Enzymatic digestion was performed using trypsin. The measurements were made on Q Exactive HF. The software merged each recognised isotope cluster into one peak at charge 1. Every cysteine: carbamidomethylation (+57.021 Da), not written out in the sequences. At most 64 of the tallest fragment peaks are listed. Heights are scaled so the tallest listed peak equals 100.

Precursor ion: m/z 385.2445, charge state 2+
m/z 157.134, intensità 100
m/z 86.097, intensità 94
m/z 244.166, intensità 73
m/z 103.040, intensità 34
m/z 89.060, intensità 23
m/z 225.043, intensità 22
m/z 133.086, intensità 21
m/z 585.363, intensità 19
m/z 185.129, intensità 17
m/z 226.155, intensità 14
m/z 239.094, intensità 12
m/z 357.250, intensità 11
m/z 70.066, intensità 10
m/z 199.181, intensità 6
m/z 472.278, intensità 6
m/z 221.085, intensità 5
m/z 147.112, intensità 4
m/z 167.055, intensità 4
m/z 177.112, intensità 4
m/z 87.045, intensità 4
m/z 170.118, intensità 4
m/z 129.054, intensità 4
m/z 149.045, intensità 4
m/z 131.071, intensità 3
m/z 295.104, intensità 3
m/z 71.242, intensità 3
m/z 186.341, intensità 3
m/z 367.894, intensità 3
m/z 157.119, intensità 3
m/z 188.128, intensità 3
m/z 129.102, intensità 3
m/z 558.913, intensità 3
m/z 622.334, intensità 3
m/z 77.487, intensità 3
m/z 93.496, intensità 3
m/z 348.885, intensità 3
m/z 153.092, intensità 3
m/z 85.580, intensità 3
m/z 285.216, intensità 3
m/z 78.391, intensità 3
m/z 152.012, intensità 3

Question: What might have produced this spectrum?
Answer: ALIDLPK
Conf.: 0.98

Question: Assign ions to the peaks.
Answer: 147.112 (y1), 244.166 (y2), 357.250 (y3), 472.278 (y4), 585.363 (y5), 185.129 (b2), 129.102 (y1-H2O), 226.155 (y2-H2O), 157.134 (a2), 70.066 (immonium P), 86.097 (immonium L/I)

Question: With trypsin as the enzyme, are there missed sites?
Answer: The peptide contains none.

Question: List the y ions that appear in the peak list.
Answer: y1, y2, y3, y4 and y5.

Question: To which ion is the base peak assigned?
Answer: The peak at m/z 157.134 is a2: the first 2 residues (AL), charge 1+, minus CO.

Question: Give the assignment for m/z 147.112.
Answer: The peak at m/z 147.112 is assigned to y1, which represents the last residue (K), charge 1+.